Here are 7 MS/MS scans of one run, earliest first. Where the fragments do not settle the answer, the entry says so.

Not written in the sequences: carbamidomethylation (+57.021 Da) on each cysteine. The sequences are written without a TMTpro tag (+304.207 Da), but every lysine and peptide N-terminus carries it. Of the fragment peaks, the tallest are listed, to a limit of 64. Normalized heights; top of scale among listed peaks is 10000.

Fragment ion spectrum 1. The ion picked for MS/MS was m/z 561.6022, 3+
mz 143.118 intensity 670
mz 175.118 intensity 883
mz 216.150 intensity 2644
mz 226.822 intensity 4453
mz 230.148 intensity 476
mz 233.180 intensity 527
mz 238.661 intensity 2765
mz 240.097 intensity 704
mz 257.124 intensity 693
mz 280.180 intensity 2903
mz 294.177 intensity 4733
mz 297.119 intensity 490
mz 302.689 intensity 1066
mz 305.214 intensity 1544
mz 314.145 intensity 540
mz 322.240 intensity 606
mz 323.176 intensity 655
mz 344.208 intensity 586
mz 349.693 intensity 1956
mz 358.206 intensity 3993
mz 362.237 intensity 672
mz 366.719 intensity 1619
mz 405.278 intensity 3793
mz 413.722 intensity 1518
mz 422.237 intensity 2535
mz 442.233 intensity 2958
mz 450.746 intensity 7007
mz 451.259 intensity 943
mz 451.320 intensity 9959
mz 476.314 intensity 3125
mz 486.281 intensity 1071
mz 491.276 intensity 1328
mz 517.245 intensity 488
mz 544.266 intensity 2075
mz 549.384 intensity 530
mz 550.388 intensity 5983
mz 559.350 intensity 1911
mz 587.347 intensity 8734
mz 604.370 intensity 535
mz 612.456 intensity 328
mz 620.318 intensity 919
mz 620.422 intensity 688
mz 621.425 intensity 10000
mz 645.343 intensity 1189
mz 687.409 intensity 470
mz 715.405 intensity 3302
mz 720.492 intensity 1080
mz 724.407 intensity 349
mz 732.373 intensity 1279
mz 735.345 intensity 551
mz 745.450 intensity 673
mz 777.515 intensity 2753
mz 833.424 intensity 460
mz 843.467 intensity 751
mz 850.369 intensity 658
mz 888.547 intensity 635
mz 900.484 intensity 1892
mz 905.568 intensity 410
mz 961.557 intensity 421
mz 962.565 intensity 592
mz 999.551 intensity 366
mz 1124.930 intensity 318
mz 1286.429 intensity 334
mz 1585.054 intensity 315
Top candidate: GEEDDTSGHYLR
Confidence: 0.90
Not ruled out: none found
PTMs: only the fixed ones
Molecular formula: C64[13C]7H108N18[15N]2O27
Observed mass: 1681.785 Da
Labelled peaks:
- 175.12: y1 +R
- 451.26: y3 +YL
- 645.34: y5 +GH
- 323.18: y5^2+
- 732.37: y6 +S
- 833.42: y7 +T
- 362.24: b1 +G
- 491.28: b2 +E
- 620.32: b3 +E
- 735.35: b4 +D
- 850.37: b5 +D
- 305.21: intact tag

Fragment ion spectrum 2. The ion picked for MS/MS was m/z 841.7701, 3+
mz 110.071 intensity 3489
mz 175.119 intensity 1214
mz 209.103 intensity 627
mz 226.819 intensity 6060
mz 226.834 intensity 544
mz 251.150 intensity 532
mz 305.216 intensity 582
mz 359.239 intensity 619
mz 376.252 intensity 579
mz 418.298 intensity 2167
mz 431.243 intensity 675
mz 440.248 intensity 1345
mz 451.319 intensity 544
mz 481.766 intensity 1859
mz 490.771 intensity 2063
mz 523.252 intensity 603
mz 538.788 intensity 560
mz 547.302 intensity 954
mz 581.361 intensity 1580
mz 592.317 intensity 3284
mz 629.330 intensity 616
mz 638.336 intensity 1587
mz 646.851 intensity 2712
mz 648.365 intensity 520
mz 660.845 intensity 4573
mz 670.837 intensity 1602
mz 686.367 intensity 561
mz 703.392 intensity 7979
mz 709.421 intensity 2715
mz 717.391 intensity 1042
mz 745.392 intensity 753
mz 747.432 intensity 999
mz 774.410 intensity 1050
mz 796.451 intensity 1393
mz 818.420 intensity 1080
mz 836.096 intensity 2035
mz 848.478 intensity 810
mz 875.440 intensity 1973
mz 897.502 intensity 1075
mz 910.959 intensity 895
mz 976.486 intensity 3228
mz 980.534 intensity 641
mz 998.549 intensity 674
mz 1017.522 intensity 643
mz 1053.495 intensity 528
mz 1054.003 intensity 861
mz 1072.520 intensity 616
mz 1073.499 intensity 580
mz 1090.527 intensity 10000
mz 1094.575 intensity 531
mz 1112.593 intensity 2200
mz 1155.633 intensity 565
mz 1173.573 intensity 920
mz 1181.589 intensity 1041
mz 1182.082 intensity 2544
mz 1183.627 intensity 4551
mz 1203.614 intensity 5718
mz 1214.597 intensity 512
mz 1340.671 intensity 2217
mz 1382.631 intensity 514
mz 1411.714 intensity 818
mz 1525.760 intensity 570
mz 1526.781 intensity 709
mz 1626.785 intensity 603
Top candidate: IYQSTTNAHINTGDGVGMAIR
Confidence: 0.50
Not ruled out: IYQSTTNAHINTGDGVGMALR - 0.50
Leucine and isoleucine cannot be told apart here.
Observed mass: 2522.288 Da
Labelled peaks for the leading candidate:
- 175.12: y1 +R
- 359.24: y3 +AI
- 547.30: y5 +GM
- 703.39: y7 +GV
- 818.42: y8 +D
- 875.44: y9 +G
- 976.49: y10 +T
- 1090.53: y11 +N
- 1203.61: y12 +I
- 1340.67: y13 +H
- 670.84: y13^2+
- 1411.71: y14 +A
- 1525.76: y15 +N
- 1626.79: y16 +T
- 1053.50: y20^2+
- 418.30: b1 +I
- 581.36: b2 +Y
- 709.42: b3 +Q
- 796.45: b4 +S
- 897.50: b5 +T
- 998.55: b6 +T
- 1112.59: b7 +N
- 1183.63: b8 +A
- 660.85: b9^2+ +H
- 717.39: b10^2+ +I
- 774.41: b11^2+ +N
- 910.96: b14^2+ +TGD
- 1017.52: b17^2+ +GVG
- 686.37: y7-17
- 1072.52: y11-18
- 1073.50: y11-17
- 980.53: b6-18
- 1094.58: b7-18
- 1155.63: a8
- 836.10: precursor-17^3+
- 209.10: internal AH
- 251.15: internal HI
- 110.07: imm H
- 305.22: intact tag
- 1054.00: y20^2+ 13C

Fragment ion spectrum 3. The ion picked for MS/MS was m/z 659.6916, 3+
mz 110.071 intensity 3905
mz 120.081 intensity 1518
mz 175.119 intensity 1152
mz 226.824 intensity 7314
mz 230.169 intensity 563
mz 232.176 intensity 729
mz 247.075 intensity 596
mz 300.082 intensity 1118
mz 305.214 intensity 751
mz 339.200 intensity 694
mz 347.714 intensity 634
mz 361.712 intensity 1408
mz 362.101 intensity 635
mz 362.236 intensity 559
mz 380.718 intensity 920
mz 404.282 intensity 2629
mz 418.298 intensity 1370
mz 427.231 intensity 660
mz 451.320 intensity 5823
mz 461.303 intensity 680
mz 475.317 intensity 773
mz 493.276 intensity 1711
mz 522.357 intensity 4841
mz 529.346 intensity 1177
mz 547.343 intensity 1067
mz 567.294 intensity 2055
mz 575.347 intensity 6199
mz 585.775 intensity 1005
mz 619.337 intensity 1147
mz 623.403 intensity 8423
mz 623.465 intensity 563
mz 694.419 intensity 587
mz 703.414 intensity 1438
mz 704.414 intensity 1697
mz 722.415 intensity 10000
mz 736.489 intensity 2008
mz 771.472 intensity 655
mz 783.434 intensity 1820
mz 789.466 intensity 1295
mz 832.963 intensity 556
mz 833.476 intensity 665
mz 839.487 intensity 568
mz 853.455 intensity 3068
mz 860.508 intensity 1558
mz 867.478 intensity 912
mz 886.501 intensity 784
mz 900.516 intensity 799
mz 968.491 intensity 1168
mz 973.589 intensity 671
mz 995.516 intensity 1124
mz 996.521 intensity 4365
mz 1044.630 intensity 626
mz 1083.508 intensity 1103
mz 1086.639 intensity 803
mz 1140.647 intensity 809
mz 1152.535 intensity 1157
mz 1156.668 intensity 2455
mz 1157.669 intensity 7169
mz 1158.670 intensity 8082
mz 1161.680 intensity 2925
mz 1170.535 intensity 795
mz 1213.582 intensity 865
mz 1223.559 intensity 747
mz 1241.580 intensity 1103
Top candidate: VGNFMDDSAITAK
Confidence: 0.99
Not ruled out: none found
PTMs: only the fixed ones
Molecular formula: C74[13C]14H143N17[15N]4O27S
Observed mass: 1976.053 Da
Labelled peaks:
- 451.32: y1 +K
- 522.36: y2 +A
- 623.40: y3 +T
- 736.49: y4 +I
- 404.28: b1 +V
- 461.30: b2 +G
- 575.35: b3 +N
- 722.42: b4 +F
- 853.46: b5 +M
- 968.49: b6 +D
- 1083.51: b7 +D
- 1170.54: b8 +S
- 1241.58: b9 +A
- 1152.54: b8-18
- 1223.56: b9-18
- 694.42: a4
- 1213.58: a9
- 247.08: internal MD
- 362.10: internal MDD
- 120.08: imm F
- 305.21: intact tag
Likely co-fragmented peptide: IEIEAIAVR/2 at m/z 659.41, with y1 175.12, y5 529.35, b2 547.34, y7 771.47, b4 789.47, b5 860.51, y8 900.52, b6 973.59, b7 1044.63

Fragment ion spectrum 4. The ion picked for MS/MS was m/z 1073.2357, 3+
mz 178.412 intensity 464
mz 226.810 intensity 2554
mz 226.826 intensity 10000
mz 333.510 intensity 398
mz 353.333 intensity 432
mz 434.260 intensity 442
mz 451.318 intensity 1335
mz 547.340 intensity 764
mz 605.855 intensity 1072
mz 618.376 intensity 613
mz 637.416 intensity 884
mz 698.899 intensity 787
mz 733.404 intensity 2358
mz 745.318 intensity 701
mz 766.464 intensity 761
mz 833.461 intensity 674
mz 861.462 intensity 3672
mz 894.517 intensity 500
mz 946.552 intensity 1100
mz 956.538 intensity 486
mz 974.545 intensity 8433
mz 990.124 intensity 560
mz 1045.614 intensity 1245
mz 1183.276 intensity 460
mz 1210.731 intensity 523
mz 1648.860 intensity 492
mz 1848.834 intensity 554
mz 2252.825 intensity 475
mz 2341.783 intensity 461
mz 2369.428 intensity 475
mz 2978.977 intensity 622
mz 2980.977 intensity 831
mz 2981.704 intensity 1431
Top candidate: MKNIDWLDGEGNDQVQESVK
Confidence: 0.90
Not ruled out: none found
PTMs: only the fixed ones
Molecular formula: C121[13C]21H228N30[15N]6O45S
Observed mass: 3216.685 Da
Labelled peaks:
- 451.32: y1 +K
- 637.42: y3 +SV
- 766.46: y4 +E
- 894.52: y5 +Q
- 1210.73: b5
- 605.86: b5^2+
- 698.90: b6^2+ +W

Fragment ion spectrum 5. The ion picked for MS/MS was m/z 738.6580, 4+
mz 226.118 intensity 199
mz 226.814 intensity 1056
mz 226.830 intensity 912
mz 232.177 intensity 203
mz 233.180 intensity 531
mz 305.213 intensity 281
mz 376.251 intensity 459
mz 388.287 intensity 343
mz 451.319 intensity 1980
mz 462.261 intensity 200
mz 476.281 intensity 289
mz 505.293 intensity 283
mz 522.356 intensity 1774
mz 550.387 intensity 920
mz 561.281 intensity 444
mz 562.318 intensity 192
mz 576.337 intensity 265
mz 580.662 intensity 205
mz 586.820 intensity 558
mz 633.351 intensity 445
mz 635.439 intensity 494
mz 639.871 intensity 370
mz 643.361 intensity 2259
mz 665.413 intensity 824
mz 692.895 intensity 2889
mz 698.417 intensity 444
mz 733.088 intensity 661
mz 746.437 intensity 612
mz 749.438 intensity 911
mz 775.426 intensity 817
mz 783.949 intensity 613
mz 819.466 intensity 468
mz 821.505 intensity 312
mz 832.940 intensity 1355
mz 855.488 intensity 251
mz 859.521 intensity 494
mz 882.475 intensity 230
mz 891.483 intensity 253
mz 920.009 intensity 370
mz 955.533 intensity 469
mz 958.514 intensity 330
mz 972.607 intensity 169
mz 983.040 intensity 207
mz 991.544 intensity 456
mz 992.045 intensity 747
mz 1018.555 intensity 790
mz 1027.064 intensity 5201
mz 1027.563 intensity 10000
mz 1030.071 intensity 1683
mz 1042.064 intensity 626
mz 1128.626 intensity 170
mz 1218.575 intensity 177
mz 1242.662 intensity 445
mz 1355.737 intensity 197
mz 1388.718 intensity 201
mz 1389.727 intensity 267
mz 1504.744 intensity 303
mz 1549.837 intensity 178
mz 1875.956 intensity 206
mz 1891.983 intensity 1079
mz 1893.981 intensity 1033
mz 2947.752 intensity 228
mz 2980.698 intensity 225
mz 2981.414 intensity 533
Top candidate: NRGDQTPVLVISATENMADIAK
Confidence: 0.90
Not ruled out: none found
PTMs: only the fixed ones
Molecular formula: C114[13C]14H217N31[15N]4O41S
Observed mass: 2950.603 Da
Labelled peaks:
- 451.32: y1 +K
- 522.36: y2 +A
- 635.44: y3 +I
- 821.51: y5 +AD
- 586.82: b8^2+
- 643.36: b9^2+ +L
- 692.90: b10^2+ +V
- 749.44: b11^2+ +I
- 1030.07: y17-18^2+
- 783.95: b12-18^2+
- 819.47: b13-18^2+
- 305.21: intact tag

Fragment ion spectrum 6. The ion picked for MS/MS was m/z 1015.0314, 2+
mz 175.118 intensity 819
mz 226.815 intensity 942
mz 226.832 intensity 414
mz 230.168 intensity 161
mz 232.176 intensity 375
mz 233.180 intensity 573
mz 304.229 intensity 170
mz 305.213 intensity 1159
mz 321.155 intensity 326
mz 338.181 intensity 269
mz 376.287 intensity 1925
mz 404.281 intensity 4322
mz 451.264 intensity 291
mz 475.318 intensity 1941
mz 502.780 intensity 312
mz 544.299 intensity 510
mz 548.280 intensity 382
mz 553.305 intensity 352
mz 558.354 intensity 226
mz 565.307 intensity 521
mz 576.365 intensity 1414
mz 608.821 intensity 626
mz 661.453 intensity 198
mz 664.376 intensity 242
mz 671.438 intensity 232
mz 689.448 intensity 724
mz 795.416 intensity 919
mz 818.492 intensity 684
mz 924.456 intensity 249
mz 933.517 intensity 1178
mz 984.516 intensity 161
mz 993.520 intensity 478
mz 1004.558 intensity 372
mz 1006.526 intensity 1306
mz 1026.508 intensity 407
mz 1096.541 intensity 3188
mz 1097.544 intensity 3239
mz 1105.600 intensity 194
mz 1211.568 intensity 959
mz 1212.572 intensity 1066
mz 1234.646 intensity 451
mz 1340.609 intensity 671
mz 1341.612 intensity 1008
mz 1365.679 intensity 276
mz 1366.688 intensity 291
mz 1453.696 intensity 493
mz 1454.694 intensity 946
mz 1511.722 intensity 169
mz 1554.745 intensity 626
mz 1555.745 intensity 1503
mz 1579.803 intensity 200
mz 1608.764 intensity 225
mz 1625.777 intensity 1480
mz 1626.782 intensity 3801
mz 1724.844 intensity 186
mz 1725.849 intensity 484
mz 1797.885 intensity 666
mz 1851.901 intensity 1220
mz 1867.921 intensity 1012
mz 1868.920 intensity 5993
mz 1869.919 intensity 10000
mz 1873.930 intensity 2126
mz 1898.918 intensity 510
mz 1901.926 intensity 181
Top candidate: VATLEDATEMVNLYR
Confidence: 0.99
Not ruled out: none found
PTMs: only the fixed ones
Molecular formula: C82[13C]7H146N20[15N]2O29S
Observed mass: 2028.048 Da
Labelled peaks:
- 175.12: y1 +R
- 338.18: y2 +Y
- 451.26: y3 +L
- 565.31: y4 +N
- 664.38: y5 +V
- 795.42: y6 +M
- 924.46: y7 +E
- 1096.54: y9 +AT
- 1211.57: y10 +D
- 1340.61: y11 +E
- 1453.70: y12 +L
- 1554.75: y13 +T
- 1625.78: y14 +A
- 404.28: b1 +V
- 475.32: b2 +A
- 576.37: b3 +T
- 689.45: b4 +L
- 818.49: b5 +E
- 933.52: b6 +D
- 1004.56: b7 +A
- 1105.60: b8 +T
- 1234.65: b9 +E
- 1365.68: b10 +M
- 321.16: y2-17
- 548.28: y4-17
- 1608.76: y14-17
- 558.35: b3-18
- 671.44: b4-18
- 376.29: a1
- 661.45: a4
- 1006.53: precursor-17^2+
- 305.21: intact tag
- 1097.54: y9 13C
- 1212.57: y10 13C
- 1341.61: y11 13C
- 1366.69: b10 13C

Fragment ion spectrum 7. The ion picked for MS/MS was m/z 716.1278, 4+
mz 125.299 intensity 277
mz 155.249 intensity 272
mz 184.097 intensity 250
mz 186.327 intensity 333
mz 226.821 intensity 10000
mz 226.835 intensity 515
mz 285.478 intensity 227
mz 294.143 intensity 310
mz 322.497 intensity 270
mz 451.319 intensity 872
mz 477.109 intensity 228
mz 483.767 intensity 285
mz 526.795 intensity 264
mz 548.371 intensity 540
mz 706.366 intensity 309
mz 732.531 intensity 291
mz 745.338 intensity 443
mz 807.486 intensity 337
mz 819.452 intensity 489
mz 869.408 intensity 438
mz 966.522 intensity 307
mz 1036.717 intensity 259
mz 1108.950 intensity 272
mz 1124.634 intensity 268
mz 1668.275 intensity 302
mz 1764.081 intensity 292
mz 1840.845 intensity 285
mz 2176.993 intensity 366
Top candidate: ADGGTLFLDELATAPMM(+15.99)VQEK
Confidence: 0.50
Not ruled out: ADGGTLFLDELATAPM(+15.99)MVQEK - 0.40
Localization is not certain.
Observed mass: 2860.482 Da
Labelled peaks for the leading candidate:
- 451.32: y1 +K
- 807.49: y4 +VQE
- 706.37: b5
- 819.45: b6 +L
- 966.52: b7 +F

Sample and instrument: The sample was digested using trypsin. Analysis was carried out on Orbitrap Fusion Lumos.